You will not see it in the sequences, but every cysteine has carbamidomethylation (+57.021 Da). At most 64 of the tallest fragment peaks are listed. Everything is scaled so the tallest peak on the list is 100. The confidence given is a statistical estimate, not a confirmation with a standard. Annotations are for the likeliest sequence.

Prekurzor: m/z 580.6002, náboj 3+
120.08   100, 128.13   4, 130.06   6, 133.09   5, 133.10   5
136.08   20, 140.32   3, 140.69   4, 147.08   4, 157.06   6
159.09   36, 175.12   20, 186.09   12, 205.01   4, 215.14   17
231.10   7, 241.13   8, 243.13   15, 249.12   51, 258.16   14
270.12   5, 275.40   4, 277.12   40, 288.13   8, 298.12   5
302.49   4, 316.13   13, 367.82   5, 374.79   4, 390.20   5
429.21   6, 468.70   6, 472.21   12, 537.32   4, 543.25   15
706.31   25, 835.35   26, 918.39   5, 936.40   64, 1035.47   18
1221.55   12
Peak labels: y1 175.12, y3 472.21, y4 543.25, y5 706.31, y6 835.35, y7 936.40, y7^2+ 468.70, y8 1035.47, y9 1221.55, b2 277.12, b3 390.20, y7-H2O 918.39, a2 249.12, EI-CO internal 215.14, TE internal 231.10, EI internal 243.13, EW-CO internal 288.13, EW-H2O internal 298.12, EW internal 316.13, IEW internal 429.21, imm. F 120.08, imm. Y 136.08, imm. W 159.09
Peptide candidates:
  FEIEWVTEYACHR (firm, 99%)
PTMs: only the fixed ones
Chemical formula: C79H110N20O23S
Calculated mass: 1738.7773 Da
Matched intensity: 84%
Bond coverage: 10 of 12
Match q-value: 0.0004

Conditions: Protein digestion was performed with trypsin. Acquisition instrument: Q Exactive.